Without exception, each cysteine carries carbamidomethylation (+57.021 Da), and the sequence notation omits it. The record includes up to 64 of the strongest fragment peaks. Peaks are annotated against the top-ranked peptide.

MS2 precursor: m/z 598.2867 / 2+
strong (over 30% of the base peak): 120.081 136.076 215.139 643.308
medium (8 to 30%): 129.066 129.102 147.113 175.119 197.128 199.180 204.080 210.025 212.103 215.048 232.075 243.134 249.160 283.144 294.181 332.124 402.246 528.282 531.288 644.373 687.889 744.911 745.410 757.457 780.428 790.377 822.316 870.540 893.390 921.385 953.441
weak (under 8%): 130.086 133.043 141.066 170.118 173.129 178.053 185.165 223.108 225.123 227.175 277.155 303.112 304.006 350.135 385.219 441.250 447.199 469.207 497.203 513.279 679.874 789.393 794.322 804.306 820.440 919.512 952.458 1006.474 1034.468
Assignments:
* 120.08 = immonium F
* 129.10 = y1-H2O
* 130.09 = y1-NH3
* 136.08 = immonium Y
* 147.11 = y1
* 215.14 = a2
* 225.12 = b2-H2O
* 243.13 = b2
* 277.16 = y2-NH3
* 294.18 = y2
* 332.12 = internal-FN[Deamidated]S-H2O
* 350.14 = internal-FN[Deamidated]S
* 441.25 = y3
* 497.20 = internal-FN[Deamidated]SF
* 528.28 = y4
* 643.31 = y5
* 790.38 = y6
* 953.44 = y7
Call: EIYFN[Deamidated]SFFK (99%)
Calculated mass: 1194.5597 Da
Precursor mass error: -0.7 ppm
Intensity explained: 48%
Cleavages seen: 7 of 8
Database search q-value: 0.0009
Protein match: NACHT, LRR and PYD domains-containing protein 11 (NLRP11, P59045)
Taxon: Homo sapiens
Precursor neutral mass: 1194.559 Da
Residues whose order the peaks leave open: E1-I2

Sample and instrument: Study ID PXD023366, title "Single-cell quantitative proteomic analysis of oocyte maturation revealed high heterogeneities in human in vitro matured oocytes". The sample analysed here came from Homo sapiens. The sample: material: oocyte (single cell); time: metaphase II; treatment: in vitro maturation. The proteins had been digested by trypsin. MS/MS on Q Exactive HF, fragmentation by HCD.